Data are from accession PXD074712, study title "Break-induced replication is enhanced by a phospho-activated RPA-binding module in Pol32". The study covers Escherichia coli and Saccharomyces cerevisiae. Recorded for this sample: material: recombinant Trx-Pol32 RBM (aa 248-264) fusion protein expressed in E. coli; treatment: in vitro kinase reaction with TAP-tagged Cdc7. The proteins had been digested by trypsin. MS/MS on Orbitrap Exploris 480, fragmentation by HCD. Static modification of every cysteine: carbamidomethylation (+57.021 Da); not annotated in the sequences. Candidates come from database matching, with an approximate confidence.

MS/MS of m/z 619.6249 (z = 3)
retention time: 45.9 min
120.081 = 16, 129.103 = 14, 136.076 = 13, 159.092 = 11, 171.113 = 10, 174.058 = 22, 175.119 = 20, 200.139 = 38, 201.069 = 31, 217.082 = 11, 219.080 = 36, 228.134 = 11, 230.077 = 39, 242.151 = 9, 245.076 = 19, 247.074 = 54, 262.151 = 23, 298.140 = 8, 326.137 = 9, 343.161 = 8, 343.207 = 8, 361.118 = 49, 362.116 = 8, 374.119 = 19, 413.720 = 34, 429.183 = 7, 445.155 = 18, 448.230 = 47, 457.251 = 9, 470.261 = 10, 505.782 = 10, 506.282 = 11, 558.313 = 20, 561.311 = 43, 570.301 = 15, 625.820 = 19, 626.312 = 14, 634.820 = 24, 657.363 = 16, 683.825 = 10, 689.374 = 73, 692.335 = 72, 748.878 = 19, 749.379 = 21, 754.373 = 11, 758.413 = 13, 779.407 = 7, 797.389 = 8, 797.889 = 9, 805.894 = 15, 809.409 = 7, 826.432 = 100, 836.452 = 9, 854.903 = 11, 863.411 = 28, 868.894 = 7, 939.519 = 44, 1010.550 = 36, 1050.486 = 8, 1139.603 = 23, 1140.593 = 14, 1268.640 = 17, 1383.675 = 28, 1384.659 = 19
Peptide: MDNIDEEALHQIWSR 0.99
Formula: C79H121N23O27S; Theoretical neutral mass: 1855.8523 Da; Intensity explained: 80%; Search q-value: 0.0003
Ions assigned: 159.092 = imm(W) | 175.119 = y1 | 200.139 = NI-CO internal | 217.082 = DE-CO internal | 219.080 = a2 | 228.134 = NI internal | 230.077 = DN internal | 242.151 = QI internal | 245.076 = DE internal | 247.074 = b2 | 262.151 = y2 | 343.161 = DNI internal | 361.118 = b3 | 374.119 = DEE internal | 413.720 = y6++ | 445.155 = DEEA internal | 448.230 = y3 | 470.261 = y7++ | 505.782 = y8++ | 506.282 = y8++ 13C | 561.311 = y4 | 570.301 = y9++ | 625.820 = y10-H2O++ | 626.312 = y10-NH3++ | 634.820 = y10++ | 683.825 = y11-NH3++ | 689.374 = y5 | 692.335 = y11++ | 748.878 = y12++ | 749.379 = y12++ 13C | 797.389 = y13-NH3++ | 797.889 = y13-NH3++ 13C | 805.894 = y13++ | 809.409 = y6-NH3 | 826.432 = y6 | 854.903 = y14-NH3++ | 863.411 = y14++ | 939.519 = y7 | 1010.550 = y8 | 1139.603 = y9 | 1268.640 = y10 | 1383.675 = y11